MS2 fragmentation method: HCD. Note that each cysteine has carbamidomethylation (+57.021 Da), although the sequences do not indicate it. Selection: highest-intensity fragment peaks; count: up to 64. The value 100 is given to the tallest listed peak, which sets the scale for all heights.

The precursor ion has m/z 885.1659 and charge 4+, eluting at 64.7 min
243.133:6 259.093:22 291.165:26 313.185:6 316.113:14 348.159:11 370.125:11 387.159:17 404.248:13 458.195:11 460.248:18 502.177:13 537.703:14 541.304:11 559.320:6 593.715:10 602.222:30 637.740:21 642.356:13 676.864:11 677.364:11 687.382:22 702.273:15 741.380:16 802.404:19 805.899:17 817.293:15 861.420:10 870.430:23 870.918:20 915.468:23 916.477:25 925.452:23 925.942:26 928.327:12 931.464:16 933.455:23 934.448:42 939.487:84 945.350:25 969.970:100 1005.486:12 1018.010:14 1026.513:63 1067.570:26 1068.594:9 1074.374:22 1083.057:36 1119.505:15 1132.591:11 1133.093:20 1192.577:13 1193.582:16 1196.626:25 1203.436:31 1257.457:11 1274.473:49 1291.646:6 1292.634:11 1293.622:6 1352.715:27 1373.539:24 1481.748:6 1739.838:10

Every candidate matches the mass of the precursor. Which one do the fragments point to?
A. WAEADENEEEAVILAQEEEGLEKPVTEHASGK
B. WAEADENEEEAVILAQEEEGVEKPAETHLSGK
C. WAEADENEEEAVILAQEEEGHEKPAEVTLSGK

WAEADENEEEAVILAQEEEGVEKPAETHLSGK, labeled B. Matched b and y ions: 20 for A, 26 for B and 21 for C.

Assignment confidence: near certain, 99%
Peak labels:
int. EE: 259.09
y3: 291.17
int. LAQ: 313.19
int. EAD: 316.11
b3: 387.16
y4: 404.25
b4: 458.20
int. ENEE: 502.18
y5: 541.30
y6: 642.36
y13(2+): 676.86
y13(2+) isotope: 677.36
b6: 702.27
y14(2+): 741.38
y15(2+): 805.90
y16-H2O(2+): 861.42
y16(2+): 870.43
y17-H2O(2+): 925.45
y17-NH3(2+): 925.94
b8-NH3: 928.33
y17(2+): 934.45
y9: 939.49
b8: 945.35
y18(2+): 969.97
y19-NH3(2+): 1018.01
y19(2+): 1026.51
y10: 1067.57
y20(2+): 1083.06
y21(2+): 1132.59
y21(2+) isotope: 1133.09
y11: 1196.63
b10: 1203.44
b11-NH3: 1257.46
b11: 1274.47
y13: 1352.72
b12: 1373.54
y14: 1481.75
y16: 1739.84